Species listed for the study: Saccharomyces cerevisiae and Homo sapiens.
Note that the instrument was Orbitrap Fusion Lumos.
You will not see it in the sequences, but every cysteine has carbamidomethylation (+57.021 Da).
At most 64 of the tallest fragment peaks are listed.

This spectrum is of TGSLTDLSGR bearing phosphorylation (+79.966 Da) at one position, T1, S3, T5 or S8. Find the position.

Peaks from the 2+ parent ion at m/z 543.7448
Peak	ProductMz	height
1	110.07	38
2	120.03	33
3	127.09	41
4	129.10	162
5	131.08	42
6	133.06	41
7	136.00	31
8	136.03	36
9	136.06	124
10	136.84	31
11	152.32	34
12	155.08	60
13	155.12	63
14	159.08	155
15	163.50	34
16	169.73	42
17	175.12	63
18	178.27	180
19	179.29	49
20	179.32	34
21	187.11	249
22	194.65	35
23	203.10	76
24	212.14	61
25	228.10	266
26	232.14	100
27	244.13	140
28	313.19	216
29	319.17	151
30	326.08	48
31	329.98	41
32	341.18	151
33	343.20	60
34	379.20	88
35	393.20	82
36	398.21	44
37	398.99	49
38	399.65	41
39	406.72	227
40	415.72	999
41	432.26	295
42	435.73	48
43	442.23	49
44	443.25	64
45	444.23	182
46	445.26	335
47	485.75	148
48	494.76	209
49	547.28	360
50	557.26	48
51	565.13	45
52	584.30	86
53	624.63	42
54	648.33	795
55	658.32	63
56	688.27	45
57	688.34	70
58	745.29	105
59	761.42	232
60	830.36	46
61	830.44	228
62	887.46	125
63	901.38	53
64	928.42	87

The modification is placed on S3, which gives TGS[Phospho]LTDLSGR. There is a fit between b2 at 159.08 and y8 at 928.42 and S3, and none between b2 at 159.08 and y8 at 928.42 and T1. The ions b3 at 326.08, y6 at 648.33 and y7 at 761.42 fit S3 and not T5. y4 at 432.26, y5 at 547.28 and y6 at 648.33 can be matched with the modification on S3, but not with it on S8.

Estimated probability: 0.99
Annotation: y8-H3PO4++ = 415.72; y6 = 648.33; y5 = 547.28; y4 = 432.26; b3-H3PO4 = 228.10; y7 = 761.42; y8-H3PO4 = 830.44; precursor-H3PO4++ = 494.76; y9-H3PO4++ = 444.23; b2 = 159.08; b4-H3PO4 = 341.18; y3 = 319.17; y9-H3PO4 = 887.46; y2 = 232.14; y8 = 928.42; LTDL internal = 443.25; y1 = 175.12; b5-H3PO4 = 442.23; b3 = 326.08; b6-H3PO4 = 557.26; a2 = 131.08